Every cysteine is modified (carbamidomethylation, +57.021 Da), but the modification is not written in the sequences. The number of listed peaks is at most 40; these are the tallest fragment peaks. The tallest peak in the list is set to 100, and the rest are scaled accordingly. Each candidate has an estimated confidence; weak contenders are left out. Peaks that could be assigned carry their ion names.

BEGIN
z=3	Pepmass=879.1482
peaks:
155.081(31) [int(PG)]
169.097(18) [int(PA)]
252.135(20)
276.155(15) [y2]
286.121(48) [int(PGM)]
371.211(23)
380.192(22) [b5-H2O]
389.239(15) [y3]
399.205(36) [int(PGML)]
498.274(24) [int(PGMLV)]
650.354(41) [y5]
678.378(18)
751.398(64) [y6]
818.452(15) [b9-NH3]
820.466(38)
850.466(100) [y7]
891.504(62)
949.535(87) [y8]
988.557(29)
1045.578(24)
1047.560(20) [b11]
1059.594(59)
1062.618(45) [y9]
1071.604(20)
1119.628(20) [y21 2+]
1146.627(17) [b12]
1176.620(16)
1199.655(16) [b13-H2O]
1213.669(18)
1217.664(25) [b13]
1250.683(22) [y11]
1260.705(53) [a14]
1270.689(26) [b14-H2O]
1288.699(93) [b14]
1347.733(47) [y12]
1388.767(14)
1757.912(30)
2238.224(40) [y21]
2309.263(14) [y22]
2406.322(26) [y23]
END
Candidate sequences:
1. AGTPAPLARPDVAAPGMLVVTNFLEK (confidence 99%)
Mods: none; Molecular formula: C119H195N31O34S; Calculated mass: 2634.4203 Da; Mass error: +0.9 ppm; Intensity explained: 73%; Bonds covered: 15 of 25

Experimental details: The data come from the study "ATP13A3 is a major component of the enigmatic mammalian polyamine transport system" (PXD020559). The origin of the sample is Cricetulus griseus. Sample conditions: strain: CHO cells; material: cells; extract: membrane fraction. Proteins were proteolysed with trypsin. Acquisition instrument: Q Exactive HF. Fragments with a clear isotope pattern were recalculated as singly charged ions.